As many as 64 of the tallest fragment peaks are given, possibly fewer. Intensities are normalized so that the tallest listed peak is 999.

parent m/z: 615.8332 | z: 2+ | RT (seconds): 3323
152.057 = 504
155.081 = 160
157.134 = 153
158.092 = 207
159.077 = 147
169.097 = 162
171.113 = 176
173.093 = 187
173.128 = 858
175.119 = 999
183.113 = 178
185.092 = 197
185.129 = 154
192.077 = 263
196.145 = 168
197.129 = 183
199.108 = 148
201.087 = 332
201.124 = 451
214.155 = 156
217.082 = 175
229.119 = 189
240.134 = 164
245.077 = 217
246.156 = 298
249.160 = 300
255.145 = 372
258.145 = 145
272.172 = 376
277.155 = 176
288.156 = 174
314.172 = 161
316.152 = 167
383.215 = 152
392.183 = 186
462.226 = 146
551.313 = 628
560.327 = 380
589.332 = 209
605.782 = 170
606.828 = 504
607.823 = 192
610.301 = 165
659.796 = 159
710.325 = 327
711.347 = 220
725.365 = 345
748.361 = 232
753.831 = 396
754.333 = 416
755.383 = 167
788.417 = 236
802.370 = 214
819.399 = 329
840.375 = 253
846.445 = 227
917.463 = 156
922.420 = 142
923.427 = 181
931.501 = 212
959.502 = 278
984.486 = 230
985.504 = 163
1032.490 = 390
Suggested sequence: EVREQFAVPR
Assignment confidence: 0.99
Lower-ranked matches: none in contention
Modified residues: none
Chemical formula: C54H87N17O16
Monoisotopic mass: 1229.6517 Da
Intensity explained: 27%
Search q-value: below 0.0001
From protein: DNA gyrase subunit A (gyrA, Q5LRS4)
Protein positions: 514-523
Species: Ruegeria pomeroyi
Observed mass: 1229.652 Da
Order taken from the database: E4-V8
Interpreted peaks: 175.119 -> y1, 551.313 -> y9++, 606.828 -> prec-H2O++, 201.124 -> a2, 272.172 -> y2, 255.145 -> y2-NH3, 959.502 -> b8, 846.445 -> y7, 931.501 -> a8, 158.092 -> y1-NH3, 229.119 -> b2
Probable co-eluting peptide: SLDEAQAEIEK (2+), giving 316.152 -> b3, 788.417 -> y7, 917.463 -> y8, 1032.490 -> y9

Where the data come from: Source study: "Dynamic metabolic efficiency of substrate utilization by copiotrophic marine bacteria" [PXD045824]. Organisms in this study: Alteromonas macleodii and Ruegeria pomeroyi DSS-3. Enzymatic digestion was performed using trypsin. Tandem mass spectra were obtained on Orbitrap Fusion.